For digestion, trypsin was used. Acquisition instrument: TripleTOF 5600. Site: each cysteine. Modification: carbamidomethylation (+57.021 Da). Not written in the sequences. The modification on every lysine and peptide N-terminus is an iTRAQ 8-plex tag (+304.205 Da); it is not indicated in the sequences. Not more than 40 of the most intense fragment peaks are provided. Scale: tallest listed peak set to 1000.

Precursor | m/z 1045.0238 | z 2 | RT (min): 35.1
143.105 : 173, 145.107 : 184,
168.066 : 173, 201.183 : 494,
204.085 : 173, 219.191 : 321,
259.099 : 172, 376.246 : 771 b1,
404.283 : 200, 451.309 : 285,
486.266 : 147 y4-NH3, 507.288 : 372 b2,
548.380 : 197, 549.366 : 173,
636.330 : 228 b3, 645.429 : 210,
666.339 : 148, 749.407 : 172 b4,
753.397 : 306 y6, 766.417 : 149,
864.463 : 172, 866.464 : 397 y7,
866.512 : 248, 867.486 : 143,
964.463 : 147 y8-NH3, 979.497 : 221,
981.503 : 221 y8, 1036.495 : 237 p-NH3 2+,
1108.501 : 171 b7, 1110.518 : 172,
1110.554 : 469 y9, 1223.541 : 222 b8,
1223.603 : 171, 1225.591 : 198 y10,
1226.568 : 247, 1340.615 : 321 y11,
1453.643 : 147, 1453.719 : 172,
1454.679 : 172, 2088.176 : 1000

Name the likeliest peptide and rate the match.
AMELDDEDISYLTNR, probability 0.99

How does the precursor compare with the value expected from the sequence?
From the calculated m/z, 1045.0067, an error of +16.4 ppm follows.